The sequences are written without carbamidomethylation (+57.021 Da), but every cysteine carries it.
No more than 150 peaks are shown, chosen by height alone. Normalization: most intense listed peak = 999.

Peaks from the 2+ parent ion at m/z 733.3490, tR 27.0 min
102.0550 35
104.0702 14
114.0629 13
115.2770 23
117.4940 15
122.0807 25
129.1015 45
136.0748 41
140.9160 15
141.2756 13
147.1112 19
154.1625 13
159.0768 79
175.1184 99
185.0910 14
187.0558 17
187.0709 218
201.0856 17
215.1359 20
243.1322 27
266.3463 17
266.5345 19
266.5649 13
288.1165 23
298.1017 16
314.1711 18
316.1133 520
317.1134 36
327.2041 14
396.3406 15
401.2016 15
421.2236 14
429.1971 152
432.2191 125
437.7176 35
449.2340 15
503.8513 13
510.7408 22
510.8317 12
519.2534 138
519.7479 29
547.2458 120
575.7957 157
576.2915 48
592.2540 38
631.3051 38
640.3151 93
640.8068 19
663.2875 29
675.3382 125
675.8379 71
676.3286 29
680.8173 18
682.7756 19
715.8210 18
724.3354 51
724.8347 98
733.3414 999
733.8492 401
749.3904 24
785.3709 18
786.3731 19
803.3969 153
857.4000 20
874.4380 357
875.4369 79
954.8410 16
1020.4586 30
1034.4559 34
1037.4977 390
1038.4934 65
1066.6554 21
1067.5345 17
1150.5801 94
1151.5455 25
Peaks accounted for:
b3: 316.1133
y8: 1037.4977
y7: 874.4380
b2: 187.0709
y9^2: 575.7957
y6: 803.3969
b4: 429.1971
y8^2: 519.2534
y3: 432.2191
y5: 675.3382
y4: 547.2458
y1: 175.1184
prec-17^2: 724.8347
y9: 1150.5801
y10^2: 640.3151
a2: 159.0768
y7+i: 875.4369
y8+i: 1038.4934
prec-18^2: 724.3354
Imm-Y: 136.0748
y10-18^2: 631.3051
b5: 592.2540
b3+i: 317.1134
y7^2: 437.7176
Imm-E: 102.0550
int(EL): 243.1322
a3: 288.1165
y8-17^2: 510.7408
y6-17: 786.3731
int(AEL): 314.1711
int(AE): 201.0856
b3-18: 298.1017
a4: 401.2016
Suggested sequence: DAELYAQKDQER
Confidence in the match: 99%
Formula: C61H96N18O24
Theoretical neutral mass: 1464.6845 Da
Explained intensity: 61%
Backbone bonds with an ion: 9 of 11
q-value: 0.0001

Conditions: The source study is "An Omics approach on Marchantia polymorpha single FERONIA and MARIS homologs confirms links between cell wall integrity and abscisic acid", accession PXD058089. The sample comes from Marchantia polymorpha. Experimental condition: run type: fraction series; material: thallus with rhizoids; pooled conditions: Tak-1, Tak-2, Mpfer-1, Mpmri-1; extract: strong cation exchange fractionation; fraction: SCX fraction 6. Enzymatic digestion was performed using trypsin. These are HCD spectra acquired on Q Exactive Plus.